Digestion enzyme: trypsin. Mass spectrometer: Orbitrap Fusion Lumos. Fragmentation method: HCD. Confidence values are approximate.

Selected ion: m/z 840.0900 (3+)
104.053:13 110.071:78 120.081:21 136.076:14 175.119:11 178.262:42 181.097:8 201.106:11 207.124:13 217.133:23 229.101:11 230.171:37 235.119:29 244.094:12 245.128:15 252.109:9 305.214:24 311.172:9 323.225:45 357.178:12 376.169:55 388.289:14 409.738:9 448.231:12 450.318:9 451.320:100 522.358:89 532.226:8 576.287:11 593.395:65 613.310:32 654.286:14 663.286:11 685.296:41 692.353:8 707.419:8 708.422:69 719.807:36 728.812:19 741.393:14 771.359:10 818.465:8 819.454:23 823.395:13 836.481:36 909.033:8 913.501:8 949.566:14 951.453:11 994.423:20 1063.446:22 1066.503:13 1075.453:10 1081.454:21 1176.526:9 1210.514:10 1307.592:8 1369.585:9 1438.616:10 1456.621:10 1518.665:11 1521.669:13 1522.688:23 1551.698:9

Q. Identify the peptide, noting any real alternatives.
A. MPFPVNHGASSEDSLLQDAAK(+304.21) (firm)

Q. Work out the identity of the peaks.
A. 451.320 = y1, 522.358 = y2, 110.071 = imm H, 708.422 = y4, 593.395 = y3, 376.169 = b3, 685.296 = b13^2, 719.807 = b14-H2O^2, 836.481 = y5, 305.214 = intact tag, 819.454 = y5-NH3, 217.133 = int(PF-CO), 120.081 = imm F, 728.812 = b14^2, 245.128 = int(PF), 949.566 = y6, 823.395 = b7, 104.053 = imm M, 448.231 = int(PVNH), 357.178 = int(LQD), 244.094 = int(QD), 229.101 = b2, 201.106 = a2, 951.453 = b9, 576.287 = int(PVNHGA), 1456.621 = b14, 1438.616 = b14-H2O, 409.738 = y5-H2O^2, 252.109 = int(NH), 311.172 = int(PVN), 1369.585 = b13, 1551.698 = b15-H2O, 692.353 = int(PFPVNH), 818.465 = y5-H2O

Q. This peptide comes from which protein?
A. Ubiquitin carboxyl-terminal hydrolase isozyme L1 (Uchl1, Q9R0P9), residues 179 to 199.

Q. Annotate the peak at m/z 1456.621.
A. At m/z 1456.621 the ion is b14, which denotes the first 14 residues (MPFPVNHGASSEDS), charge 1+.

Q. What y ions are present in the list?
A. y1, y2, y3, y4, y5 and y6.